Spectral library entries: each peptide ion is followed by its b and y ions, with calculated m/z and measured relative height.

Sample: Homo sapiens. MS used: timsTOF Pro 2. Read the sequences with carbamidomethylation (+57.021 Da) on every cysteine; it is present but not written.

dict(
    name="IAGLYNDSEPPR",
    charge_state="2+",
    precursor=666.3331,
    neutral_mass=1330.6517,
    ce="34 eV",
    ms2=[(242.150,797,"b3+"),(355.234,618,"b4+"),(369.224,999,"y3+"),(498.267,438,"y4+"),(518.297,550,"b5+"),(585.299,494,"y5+"),(700.326,326,"y6+"),(814.369,236,"y7+"),(977.432,606,"y8+"),(1090.516,123,"y9+"),(1147.538,112,"y10+"),(1218.575,146,"y11+")]
)

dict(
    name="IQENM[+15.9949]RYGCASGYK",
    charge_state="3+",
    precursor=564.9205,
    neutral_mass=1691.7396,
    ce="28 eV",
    ms2=[(242.150,302,"b2+"),(485.235,314,"b4+"),(604.763,226,"y10++"),(661.784,459,"y11++"),(663.782,273,"b11++"),(726.306,999,"y12++")]
)

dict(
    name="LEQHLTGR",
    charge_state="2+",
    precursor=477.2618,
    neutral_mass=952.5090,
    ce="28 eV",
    ms2=[(243.134,128,"b2+"),(333.188,324,"y3+"),(371.193,91,"b3+"),(446.272,478,"y4+"),(508.251,328,"b4+"),(583.331,999,"y5+"),(621.336,77,"b5+"),(711.390,241,"y6+"),(722.383,146,"b6+"),(840.432,73,"y7+")]
)

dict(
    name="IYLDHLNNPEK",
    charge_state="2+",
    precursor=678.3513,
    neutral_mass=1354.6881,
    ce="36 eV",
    ms2=[(276.155,530,"y2+"),(277.155,112,"b2+"),(373.208,836,"y3+"),(487.251,122,"y4+"),(505.266,224,"b4+"),(601.294,275,"y5+"),(642.325,642,"b5+"),(714.378,999,"y6+"),(755.409,235,"b6+"),(851.437,296,"y7+"),(869.452,235,"b7+"),(966.464,122,"y8+"),(1079.548,275,"y9+"),(1080.547,255,"b9+"),(1242.611,214,"y10+")]
)

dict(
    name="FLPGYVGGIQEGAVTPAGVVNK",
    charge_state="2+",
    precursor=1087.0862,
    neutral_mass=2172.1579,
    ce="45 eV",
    ms2=[(261.156,526,"y2+"),(261.160,539,"b2+"),(360.224,736,"y3+"),(415.234,710,"b4+"),(516.314,683,"y5+"),(578.297,841,"b5+"),(677.366,999,"b6+"),(684.404,500,"y7+"),(734.387,526,"b7+"),(785.452,736,"y8+"),(791.409,329,"b8+"),(884.520,131,"y9+"),(904.493,315,"b9+"),(1012.579,131,"y11+"),(1032.551,552,"b10+"),(1141.621,145,"y12+"),(1161.594,145,"b11+"),(1218.615,158,"b12+"),(1269.680,315,"y13+"),(1289.652,131,"b13+"),(1496.807,131,"y16+")]
)

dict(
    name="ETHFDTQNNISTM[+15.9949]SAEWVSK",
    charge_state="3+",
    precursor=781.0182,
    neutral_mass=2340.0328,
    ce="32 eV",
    ms2=[(333.213,197,"y3+"),(487.204,852,"b8++"),(515.225,868,"b4+"),(527.747,524,"y9++"),(544.226,720,"b9++"),(571.263,377,"y10++"),(600.768,770,"b10++"),(627.805,999,"y11++"),(648.335,590,"y5+"),(694.807,377,"b12++"),(719.372,688,"y6+"),(768.325,917,"b13++"),(806.404,164,"y7+"),(859.358,180,"b7+"),(911.881,786,"b16++"),(953.440,753,"y8+"),(1004.921,573,"b17++"),(1141.519,410,"y10+")]
)

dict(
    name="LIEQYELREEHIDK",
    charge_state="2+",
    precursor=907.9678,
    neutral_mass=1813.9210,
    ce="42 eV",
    ms2=[(356.218,530,"b3+"),(375.224,385,"y3+"),(484.277,301,"b4+"),(512.283,999,"y4+"),(641.325,313,"y5+"),(647.340,253,"b5+"),(770.368,385,"y6+"),(1168.596,169,"y9+")]
)

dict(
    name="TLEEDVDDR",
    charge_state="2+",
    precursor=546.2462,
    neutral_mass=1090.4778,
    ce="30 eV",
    ms2=[(215.139,428,"b2+"),(290.146,648,"y2+"),(405.173,428,"y3+"),(473.224,241,"b4+"),(504.241,648,"y4+"),(619.268,648,"y5+"),(748.311,988,"y6+"),(877.353,999,"y7+"),(990.437,110,"y8+")]
)